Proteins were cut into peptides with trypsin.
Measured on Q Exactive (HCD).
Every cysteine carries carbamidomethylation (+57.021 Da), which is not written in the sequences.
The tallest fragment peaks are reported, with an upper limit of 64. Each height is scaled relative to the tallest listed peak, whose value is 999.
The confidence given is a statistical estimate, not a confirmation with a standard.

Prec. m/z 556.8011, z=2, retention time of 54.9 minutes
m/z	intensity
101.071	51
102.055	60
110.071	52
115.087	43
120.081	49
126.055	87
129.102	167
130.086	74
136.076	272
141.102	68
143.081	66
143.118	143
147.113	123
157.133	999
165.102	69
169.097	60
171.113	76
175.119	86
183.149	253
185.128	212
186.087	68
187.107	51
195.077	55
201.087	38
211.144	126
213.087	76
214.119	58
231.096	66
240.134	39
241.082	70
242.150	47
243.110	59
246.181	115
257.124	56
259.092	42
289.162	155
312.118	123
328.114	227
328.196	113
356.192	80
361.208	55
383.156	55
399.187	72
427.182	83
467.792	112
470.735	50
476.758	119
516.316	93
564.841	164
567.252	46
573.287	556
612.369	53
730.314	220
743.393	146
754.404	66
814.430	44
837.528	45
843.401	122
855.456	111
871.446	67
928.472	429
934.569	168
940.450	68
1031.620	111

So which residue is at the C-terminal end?
K (lysine).

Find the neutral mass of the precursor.
Subtract 1.00728 from the m/z and multiply the result by 2: 1111.588 Da.

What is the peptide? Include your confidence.
AIGGAGLPDDVK
Posterior probability: 0.99
Not ruled out: none close

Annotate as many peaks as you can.
- y1-H2O, 129.10
- y1-NH3, 130.09
- y1, 147.11
- a2, 157.13
- b2, 185.13
- int. GGA, 186.09
- b3, 242.15
- int. GGAG, 243.11
- y2, 246.18
- int. PDD, 328.11
- y3, 361.21
- int. PDDV, 427.18
- y5, 573.29
- y7, 743.39
- y8, 814.43
- y9, 871.45
- y10, 928.47